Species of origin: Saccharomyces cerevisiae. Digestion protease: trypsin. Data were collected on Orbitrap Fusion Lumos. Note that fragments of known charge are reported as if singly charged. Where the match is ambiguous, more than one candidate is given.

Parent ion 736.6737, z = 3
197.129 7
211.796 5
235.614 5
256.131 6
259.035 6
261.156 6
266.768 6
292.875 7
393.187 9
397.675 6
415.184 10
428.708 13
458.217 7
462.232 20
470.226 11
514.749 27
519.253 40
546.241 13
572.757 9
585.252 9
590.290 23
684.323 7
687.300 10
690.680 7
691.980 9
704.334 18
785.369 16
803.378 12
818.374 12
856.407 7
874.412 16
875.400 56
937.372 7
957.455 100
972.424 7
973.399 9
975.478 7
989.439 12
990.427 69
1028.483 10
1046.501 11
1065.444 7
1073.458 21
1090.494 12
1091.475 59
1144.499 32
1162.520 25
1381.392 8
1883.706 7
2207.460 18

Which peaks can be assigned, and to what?
957.455 is b10-H2O, 990.427 is y11, 1091.475 is y12, 875.400 is y10, 519.253 is y6, 1144.499 is y13-H2O, 1162.520 is y13, 590.290 is y7, 1073.458 is y12-H2O, 462.232 is y5, 704.334 is y8, 785.369 is b8-H2O, 874.412 is b9, 546.241 is y12 2+, 818.374 is y9, 803.378 is b8, 1046.501 is b11, 687.300 is y8-NH3, 415.184 is internal-PTDT, 1028.483 is b11-H2O, 572.757 is y13-H2O 2+, 973.399 is y11-NH3, 684.323 is b7-H2O, 197.129 is b2, 856.407 is b9-H2O, 972.424 is y11-H2O, 261.156 is y2

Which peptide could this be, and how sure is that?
{"VPTDTSTTATAATN[Deamidated]GNNAGGGSNK": "98%"}

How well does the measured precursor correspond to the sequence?
Using the theoretical m/z of 736.6719, one obtains an error of +2.5 ppm.